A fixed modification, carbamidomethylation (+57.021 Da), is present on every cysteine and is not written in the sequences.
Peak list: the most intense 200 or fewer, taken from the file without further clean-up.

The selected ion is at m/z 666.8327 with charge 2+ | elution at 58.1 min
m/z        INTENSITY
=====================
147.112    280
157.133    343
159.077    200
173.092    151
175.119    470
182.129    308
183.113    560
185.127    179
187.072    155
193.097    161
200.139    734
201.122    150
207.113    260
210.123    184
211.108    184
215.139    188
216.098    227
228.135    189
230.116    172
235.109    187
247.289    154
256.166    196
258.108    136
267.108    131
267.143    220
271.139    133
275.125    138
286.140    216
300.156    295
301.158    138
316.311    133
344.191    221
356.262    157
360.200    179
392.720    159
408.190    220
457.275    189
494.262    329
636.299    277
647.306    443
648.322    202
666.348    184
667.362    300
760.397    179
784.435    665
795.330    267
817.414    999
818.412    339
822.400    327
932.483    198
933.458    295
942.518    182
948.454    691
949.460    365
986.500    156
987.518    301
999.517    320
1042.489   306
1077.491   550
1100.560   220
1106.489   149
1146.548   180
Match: AAIEMGLSAEQGR (confidence 0.99)
Molecular formula: C54H93N17O20S
Calculated mass: 1331.6503 Da
Precursor error: +0.4 ppm
Intensity explained: 26%
Bond coverage: 7 of 12
Source protein: Pyrroline-5-carboxylate reductase (proC, Q1LJ65)
Species: Cupriavidus metallidurans
Measured neutral mass: 1331.651 Da
Stretches of unproven order: A1-I3, S8-E10, Q11-G12
Labelled peaks: 175.119 = y_1, 360.200 = y_3, 647.306 = y_6, 760.397 = y_7, 817.414 = y_8, 948.454 = y_9, 1077.491 = y_10, 256.166 = b_3, 818.412 = y_8 M+1, 949.460 = y_9 M+1

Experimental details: Origin (species): Cupriavidus metallidurans CH34. Sample details: medium: Tris-buffered mineral salt medium with sodium gluconate. Proteins were cut into peptides with trypsin. These are HCD spectra acquired on Orbitrap Exploris 480.